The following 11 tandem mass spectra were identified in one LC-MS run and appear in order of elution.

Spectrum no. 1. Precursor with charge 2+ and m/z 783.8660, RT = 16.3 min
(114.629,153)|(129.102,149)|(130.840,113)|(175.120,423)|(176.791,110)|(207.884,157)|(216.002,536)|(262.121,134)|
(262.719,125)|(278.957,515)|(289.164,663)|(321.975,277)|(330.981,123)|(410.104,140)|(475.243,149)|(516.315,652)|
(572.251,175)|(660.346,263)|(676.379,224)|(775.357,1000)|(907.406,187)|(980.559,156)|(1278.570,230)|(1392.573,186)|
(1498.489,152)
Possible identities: {"NFGRESSENKENR": 0.90}
Calculated monoisotopic mass: 1565.7182 Da
Intensity explained: 41%
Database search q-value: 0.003
Order not fixed by the main ion series: N1-F2, G3-R4, E5-E8, N9-E11
Matched peaks: y1 (175.120), b2 (262.121), y2 (289.164), b4 (475.243), y5 (660.346), precursor-NH3++ (775.357), b11 (1278.570)

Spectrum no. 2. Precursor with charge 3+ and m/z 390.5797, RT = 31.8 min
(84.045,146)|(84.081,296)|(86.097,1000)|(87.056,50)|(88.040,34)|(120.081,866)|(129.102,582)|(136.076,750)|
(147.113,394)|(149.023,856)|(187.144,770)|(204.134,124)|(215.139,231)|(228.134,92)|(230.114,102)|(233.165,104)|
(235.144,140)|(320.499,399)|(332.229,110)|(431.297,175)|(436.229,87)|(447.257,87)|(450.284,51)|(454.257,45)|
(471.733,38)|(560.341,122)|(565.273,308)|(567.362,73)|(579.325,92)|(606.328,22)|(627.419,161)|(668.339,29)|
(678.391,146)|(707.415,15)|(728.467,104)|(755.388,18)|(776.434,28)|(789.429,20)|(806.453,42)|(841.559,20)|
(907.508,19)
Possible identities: {"LNTITPVVGKK": 0.99}
Calculated monoisotopic mass: 1168.7180 Da
Intensity explained: 34%
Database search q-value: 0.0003
Order not fixed by the main ion series: L1-N2, T3-I4, P6-V7, G9-K10
Matched peaks: K-NH3 immonium (84.081), L/I immonium (86.097), N immonium (87.056), y1-H2O (129.102), y1 (147.113), b2 (228.134), y3 (332.229), y4 (431.297), y6 (627.419), y7 (728.467)
Apparently also in the isolation window: VYTQVEFKR (3+, m/z 390.55): y3 (450.284), y4 (579.325), y5 (678.391), y6 (806.453)

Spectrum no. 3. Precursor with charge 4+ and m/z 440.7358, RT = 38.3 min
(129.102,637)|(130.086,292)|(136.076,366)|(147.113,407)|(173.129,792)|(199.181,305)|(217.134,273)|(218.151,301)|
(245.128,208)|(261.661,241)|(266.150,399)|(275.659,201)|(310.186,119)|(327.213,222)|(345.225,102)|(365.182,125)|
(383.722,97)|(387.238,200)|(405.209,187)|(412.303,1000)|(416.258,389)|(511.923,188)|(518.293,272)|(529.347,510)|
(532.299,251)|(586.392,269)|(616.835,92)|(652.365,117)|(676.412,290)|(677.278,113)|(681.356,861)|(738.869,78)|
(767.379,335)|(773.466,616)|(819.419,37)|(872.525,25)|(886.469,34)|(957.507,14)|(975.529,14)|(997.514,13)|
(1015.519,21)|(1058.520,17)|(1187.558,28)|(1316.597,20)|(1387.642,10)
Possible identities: {"LLGDEEKRPFVEEAK": 0.99}
Calculated monoisotopic mass: 1758.9152 Da
Intensity explained: 32%
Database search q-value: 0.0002
Order not fixed by the main ion series: E6-K7, P9-E13
Matched peaks: y1-H2O (129.102), y1-NH3 (130.086), y1 (147.113), a2 (199.181), y2 (218.151), y13+++ (511.923), y10++ (616.835), y11++ (681.356), y12++ (738.869), y13++ (767.379), y7 (819.419), y8-H2O (957.507), y8 (975.529)
Apparently also in the isolation window: HGQKVPFLAVAR (3+, m/z 441.59): y3 (345.225), y5 (529.347), y6 (676.412), y7 (773.466)

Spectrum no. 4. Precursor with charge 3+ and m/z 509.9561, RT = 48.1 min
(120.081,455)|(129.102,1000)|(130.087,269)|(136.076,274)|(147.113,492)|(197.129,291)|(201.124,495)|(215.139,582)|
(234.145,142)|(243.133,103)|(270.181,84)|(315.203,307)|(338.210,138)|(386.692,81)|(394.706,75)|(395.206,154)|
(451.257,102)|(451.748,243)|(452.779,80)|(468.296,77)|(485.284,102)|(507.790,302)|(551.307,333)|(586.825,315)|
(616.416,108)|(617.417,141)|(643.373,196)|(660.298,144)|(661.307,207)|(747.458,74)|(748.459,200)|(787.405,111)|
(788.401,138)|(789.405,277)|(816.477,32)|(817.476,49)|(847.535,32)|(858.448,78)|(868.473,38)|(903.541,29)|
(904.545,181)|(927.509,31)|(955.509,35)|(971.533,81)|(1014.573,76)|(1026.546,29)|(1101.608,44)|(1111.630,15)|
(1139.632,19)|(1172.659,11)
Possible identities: {"EILASPTRFPTPAK": 0.99}
Calculated monoisotopic mass: 1526.8457 Da
Intensity explained: 58%
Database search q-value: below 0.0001
Order not fixed by the main ion series: E1-I2, P6-T7, R8-T11, P12-A13
Matched peaks: F immonium (120.081), y1-H2O (129.102), y1-NH3 (130.087), y1 (147.113), y2-NH3 (201.124), a2 (215.139), b2 (243.133), y3 (315.203), b3-H2O (338.210), y9++ (507.790), y10++ (551.307), y11++ (586.825), y12++ (643.373), y7 (816.477), y9 (1014.573), y10 (1101.608)
Apparently also in the isolation window: IGVMSLIRK (2+, m/z 508.82): b3 (270.181), y5 (616.416), y6 (747.458), y8 (903.541)

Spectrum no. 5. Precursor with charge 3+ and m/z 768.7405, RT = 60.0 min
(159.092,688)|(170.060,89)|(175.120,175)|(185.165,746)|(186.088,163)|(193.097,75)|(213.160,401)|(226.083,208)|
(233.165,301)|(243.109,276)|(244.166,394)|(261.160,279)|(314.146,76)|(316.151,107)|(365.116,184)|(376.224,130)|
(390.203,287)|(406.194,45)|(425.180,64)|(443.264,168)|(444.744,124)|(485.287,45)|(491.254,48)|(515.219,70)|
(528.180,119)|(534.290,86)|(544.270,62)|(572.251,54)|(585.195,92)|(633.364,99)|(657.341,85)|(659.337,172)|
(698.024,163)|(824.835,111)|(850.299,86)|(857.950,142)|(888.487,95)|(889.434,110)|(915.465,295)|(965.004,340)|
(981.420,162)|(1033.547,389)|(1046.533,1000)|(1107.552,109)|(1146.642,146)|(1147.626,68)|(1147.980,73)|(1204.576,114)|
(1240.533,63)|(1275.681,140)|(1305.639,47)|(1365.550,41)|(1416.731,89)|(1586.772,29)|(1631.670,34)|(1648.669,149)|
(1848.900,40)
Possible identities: {"LVYVDLLREEADTKTDAGAPK": 0.90}
Calculated monoisotopic mass: 2303.2009 Da
Intensity explained: 43%
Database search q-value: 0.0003
Order not fixed by the main ion series: L1-V2, L6-D12, T13-K14, T15-D16, A17-A19, P20-K21
Matched peaks: a2 (185.165), b2 (213.160), y2 (244.166), b3 (376.224), y5 (443.264), y9++ (444.744), int YVDL (491.254), y7 (659.337), y19+++ (698.024), y16++ (857.950), y9 (888.487), y17++ (915.465), y18++ (965.004), y19++ (1046.533), b12 (1416.731)

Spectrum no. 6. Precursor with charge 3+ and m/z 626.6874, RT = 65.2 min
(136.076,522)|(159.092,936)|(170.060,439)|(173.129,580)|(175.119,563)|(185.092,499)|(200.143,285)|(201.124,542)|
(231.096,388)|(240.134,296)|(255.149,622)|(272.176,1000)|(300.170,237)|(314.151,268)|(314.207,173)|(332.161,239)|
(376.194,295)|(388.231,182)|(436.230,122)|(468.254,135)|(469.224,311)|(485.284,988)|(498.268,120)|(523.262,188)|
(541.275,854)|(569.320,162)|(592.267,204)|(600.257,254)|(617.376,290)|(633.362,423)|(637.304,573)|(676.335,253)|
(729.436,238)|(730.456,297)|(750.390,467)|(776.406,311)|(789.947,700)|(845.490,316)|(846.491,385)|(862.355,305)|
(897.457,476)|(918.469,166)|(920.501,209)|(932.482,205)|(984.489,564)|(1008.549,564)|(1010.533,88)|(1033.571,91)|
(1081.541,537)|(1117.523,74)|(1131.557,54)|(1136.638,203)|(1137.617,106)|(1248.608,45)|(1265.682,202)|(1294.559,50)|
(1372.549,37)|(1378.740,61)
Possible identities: {"WLSLIEKYDLSNLRK": 0.99}
Calculated monoisotopic mass: 1877.0411 Da
Intensity explained: 32%
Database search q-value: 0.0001
Order not fixed by the main ion series: S3-I5, S11-K15
Matched peaks: Y immonium (136.076), W immonium (159.092), y3-NH3++ (200.143), a2 (272.176), b2 (300.170), int LSL (314.207), y5 (617.376), y6 (730.456), y13++ (789.947), y7 (845.490), y14++ (846.491), y8 (1008.549), b8 (1033.571), b9-NH3 (1131.557), y9 (1136.638), y10 (1265.682)

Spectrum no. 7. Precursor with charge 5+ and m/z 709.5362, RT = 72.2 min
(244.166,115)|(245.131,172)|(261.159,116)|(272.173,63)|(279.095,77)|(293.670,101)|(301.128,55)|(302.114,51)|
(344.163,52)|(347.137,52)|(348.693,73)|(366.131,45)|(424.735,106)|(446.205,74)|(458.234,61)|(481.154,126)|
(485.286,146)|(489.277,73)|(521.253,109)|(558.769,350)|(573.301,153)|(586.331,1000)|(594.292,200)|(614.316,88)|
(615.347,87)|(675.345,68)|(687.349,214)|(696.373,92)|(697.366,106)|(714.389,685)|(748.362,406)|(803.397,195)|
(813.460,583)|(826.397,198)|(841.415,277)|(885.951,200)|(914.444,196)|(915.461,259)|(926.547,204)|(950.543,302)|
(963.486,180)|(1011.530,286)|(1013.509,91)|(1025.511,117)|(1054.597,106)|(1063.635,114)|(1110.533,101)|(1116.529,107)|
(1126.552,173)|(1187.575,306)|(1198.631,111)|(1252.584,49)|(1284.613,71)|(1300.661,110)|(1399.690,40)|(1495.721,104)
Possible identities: {"MLSDYDWINAEKHLFGQPNSAYDFKTNNPK": 0.90}
Calculated monoisotopic mass: 3542.6565 Da
Intensity explained: 19%
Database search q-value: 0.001
Order not fixed by the main ion series: M1-L2, S3-L14, F15-Q17, P18-N19, S20-A21, F24-K25, T26-N28, P29-K30
Matched peaks: y2 (244.166), b2 (245.131), y7++ (424.735), y5 (573.301), y13++ (748.362), y14-H2O++ (803.397), y16++ (914.444), y8 (963.486), y9 (1126.552), y11 (1284.613), y13 (1495.721)

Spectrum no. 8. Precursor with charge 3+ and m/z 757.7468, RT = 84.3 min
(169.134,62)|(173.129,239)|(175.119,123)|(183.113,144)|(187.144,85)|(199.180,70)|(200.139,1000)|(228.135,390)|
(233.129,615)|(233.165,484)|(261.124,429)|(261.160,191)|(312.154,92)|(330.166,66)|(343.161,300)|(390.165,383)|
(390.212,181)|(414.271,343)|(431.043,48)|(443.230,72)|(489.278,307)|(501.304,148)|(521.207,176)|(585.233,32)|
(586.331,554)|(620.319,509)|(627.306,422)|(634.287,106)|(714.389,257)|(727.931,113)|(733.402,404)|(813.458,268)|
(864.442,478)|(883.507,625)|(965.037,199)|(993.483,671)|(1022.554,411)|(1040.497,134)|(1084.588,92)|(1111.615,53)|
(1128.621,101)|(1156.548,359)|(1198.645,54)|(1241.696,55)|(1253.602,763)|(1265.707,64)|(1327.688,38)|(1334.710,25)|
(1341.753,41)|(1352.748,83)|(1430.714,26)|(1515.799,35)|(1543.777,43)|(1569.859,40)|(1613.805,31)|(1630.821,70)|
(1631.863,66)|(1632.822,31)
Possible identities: {"NIDYPVDLEISRELLSPGIK": 0.90}
Calculated monoisotopic mass: 2270.2158 Da
Intensity explained: 28%
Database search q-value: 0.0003
Order not fixed by the main ion series: N1-I2, P5-D7, L8-L15, P17-K20
Matched peaks: a2 (200.139), b2 (228.135), int PVD (312.154), int EIS (330.166), b3 (343.161), y4 (414.271), y5 (501.304), y13++ (727.931), y16++ (883.507), y17++ (965.037), y18++ (1022.554)
Apparently also in the isolation window: IFPYEMLMVTNR (2+, m/z 757.38): y1 (175.119), b2 (261.160), y3 (390.212), y4 (489.278), y5 (620.319), y6 (733.402), y7 (864.442), y8 (993.483), y9 (1156.548), y10 (1253.602)

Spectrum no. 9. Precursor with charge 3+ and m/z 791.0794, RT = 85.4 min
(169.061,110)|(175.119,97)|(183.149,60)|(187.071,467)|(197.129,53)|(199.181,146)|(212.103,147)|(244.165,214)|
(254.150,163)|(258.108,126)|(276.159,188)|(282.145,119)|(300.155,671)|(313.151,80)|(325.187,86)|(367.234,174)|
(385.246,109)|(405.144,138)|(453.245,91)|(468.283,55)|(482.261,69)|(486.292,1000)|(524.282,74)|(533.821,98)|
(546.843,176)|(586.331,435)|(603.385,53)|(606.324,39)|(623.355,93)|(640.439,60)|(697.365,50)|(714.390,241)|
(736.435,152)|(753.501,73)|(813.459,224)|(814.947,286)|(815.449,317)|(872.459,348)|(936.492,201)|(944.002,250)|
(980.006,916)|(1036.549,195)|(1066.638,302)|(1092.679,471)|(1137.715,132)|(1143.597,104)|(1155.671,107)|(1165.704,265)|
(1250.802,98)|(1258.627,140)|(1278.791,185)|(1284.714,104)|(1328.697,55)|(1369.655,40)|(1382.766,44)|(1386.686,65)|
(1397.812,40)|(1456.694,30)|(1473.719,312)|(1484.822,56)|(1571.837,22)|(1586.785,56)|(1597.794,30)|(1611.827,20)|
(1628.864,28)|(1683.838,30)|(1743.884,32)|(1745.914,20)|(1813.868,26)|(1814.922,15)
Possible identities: {"EGLISQDGSSLEALLRTDPLEK": 0.99}
Calculated monoisotopic mass: 2370.2278 Da
Intensity explained: 49%
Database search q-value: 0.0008
Order not fixed by the main ion series: E1-G2, G8-S9, A13-D18, P19-L20, E21-K22
Matched peaks: b2-H2O (169.061), b2 (187.071), y2 (276.159), b3-H2O (282.145), b3 (300.155), y4-H2O (468.283), b5-H2O (482.261), y4 (486.292), y9-H2O++ (533.821), y15++ (814.947), y15++ 13C (815.449), y16++ (872.459), y17++ (936.492), y18++ (980.006), y19++ (1036.549), y9-H2O (1066.638), y10 (1155.671), y11 (1284.714), y12 (1397.812), y13 (1484.822)
Apparently also in the isolation window: LLGRVTIAQGGVLPNIQAVLLPK (3+, m/z 790.83): y2 (244.165), y6 (640.439), b7 (753.501), y10 (1092.679), b12 (1165.704), b13 (1278.791)

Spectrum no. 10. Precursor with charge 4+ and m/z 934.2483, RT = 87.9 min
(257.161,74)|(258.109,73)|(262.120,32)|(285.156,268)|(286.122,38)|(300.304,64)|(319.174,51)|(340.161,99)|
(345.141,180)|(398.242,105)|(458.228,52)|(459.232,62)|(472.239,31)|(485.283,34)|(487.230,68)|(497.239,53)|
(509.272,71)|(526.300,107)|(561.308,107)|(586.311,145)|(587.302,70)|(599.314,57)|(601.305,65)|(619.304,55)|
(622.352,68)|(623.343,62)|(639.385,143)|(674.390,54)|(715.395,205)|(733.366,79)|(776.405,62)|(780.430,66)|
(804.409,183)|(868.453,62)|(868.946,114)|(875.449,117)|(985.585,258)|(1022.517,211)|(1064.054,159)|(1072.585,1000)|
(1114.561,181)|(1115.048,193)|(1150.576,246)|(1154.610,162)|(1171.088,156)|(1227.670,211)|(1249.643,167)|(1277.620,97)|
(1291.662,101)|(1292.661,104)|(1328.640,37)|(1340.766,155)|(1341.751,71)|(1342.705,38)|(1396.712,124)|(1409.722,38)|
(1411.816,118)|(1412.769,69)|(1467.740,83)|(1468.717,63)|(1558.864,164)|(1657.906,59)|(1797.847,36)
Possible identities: {"GNILQIQGSQLSTSYPGGQFVFAIQNPTLINKGSR": 0.90}
Calculated monoisotopic mass: 3732.9588 Da
Intensity explained: 52%
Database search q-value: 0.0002
Order not fixed by the main ion series: G1-I3, Q7-L11, S12-Y15, P16-F20, Q25-N26, P27-L29, N31-K32, G33-R35
Matched peaks: a3 (257.161), b3 (285.156), y3 (319.174), int QNP (340.161), b4 (398.242), int PGGQF (487.230), b5-NH3 (509.272), b5 (526.300), y5 (561.308), b6-NH3 (622.352), b6 (639.385), y6 (674.390), y20+++ (715.395), y9 (985.585), b10-NH3 (1022.517), y20-NH3++ (1064.054), y20++ (1072.585), y11 (1227.670), y24++ (1291.662), y12 (1340.766), b14-H2O (1409.722), y13 (1411.816), y14 (1558.864), y15 (1657.906)
Apparently also in the isolation window: ITGEAFVQFASQELAEK (2+, m/z 934.48): b5 (472.239), y7 (804.409), y8 (875.449), y10 (1150.576), y11 (1249.643), y12 (1396.712)

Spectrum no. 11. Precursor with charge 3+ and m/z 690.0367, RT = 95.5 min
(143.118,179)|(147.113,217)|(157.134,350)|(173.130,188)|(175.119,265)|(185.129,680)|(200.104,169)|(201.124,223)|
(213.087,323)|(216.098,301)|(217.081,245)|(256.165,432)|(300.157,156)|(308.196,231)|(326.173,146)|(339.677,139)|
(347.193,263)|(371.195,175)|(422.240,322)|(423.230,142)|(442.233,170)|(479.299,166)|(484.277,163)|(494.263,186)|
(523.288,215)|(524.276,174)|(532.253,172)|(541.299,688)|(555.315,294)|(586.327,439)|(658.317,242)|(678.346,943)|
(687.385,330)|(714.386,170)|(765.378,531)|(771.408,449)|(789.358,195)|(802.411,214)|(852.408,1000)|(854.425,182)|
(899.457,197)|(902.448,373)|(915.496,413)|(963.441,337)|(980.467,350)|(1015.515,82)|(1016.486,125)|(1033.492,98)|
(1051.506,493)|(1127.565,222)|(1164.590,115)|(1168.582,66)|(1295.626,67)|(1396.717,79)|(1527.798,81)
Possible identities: {"LDPHPELLPDLSSLPPINT": 0.90}
Calculated monoisotopic mass: 2067.0888 Da
Intensity explained: 26%
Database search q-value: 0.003
Order not fixed by the main ion series: L1-P3, H4-L7, P9-L14, I17-T19
Matched peaks: a2 (201.124), y2-H2O (216.098), y2-NH3 (217.081), int LPP (308.196), b3 (326.173), y3 (347.193), int PPIN (422.240), y5-H2O (523.288), y5-NH3 (524.276), y5 (541.299), int PHPELL (687.385), b7 (802.411), b8 (915.496), b13-H2O (1396.717), b14 (1527.798)
Apparently also in the isolation window: IAAVEALCMLAQSSPSFAEK (3+, m/z 689.35): y1 (147.113), b2 (185.129), b3 (256.165), b5 (484.277), y4 (494.263), b6 (555.315), y6 (678.346), y7 (765.378), b8 (771.408), y8 (852.408), b9 (902.448), y9 (980.467), y10 (1051.506), y11 (1164.590), y12 (1295.626)

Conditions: The sample derives from Mus musculus. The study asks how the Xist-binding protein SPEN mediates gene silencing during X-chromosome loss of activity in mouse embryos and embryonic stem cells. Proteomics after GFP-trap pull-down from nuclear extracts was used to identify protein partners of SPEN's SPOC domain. The sample: material: nuclear extract; extract: GFP-trap immunoprecipitate. Digestion: trypsin. Run on Q Exactive HF-X, fragmented with HCD.